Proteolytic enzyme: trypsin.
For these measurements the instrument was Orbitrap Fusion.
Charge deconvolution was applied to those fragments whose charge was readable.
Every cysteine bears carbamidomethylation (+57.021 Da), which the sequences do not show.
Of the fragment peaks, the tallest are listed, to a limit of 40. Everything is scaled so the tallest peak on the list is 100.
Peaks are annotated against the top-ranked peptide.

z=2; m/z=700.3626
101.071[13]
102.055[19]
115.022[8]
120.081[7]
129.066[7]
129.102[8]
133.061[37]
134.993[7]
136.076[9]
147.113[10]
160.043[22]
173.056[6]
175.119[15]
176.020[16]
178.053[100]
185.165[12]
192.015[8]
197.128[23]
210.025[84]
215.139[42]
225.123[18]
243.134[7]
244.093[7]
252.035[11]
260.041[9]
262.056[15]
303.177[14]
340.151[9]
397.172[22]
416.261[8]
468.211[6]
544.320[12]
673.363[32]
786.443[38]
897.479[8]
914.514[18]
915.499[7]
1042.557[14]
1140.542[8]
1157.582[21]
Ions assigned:
101.071,imm. Q
102.055,a1
129.066,int(GA)
173.056,int(DG)
175.119,y1
215.139,a2
225.123,b2-18
243.134,b2
244.093,int(DGA)
303.177,y2
340.151,b3-18
397.172,b4-18
416.261,y3
468.211,b5-18
544.320,y4
673.363,y5
786.443,y6
897.479,y7-17
914.514,y7
1042.557,y9
1157.582,y10
Candidate: ELDGAQLEQLQR [high, 99%]
Modifications: none | Formula: C58H98N18O22 | Precursor error: +0.2 ppm | Intensity explained: 45% | Bond coverage: 9 of 11 | Precursor neutral mass: 1398.711 Da | Order not shown by the fragments: E1-L2, G4-A5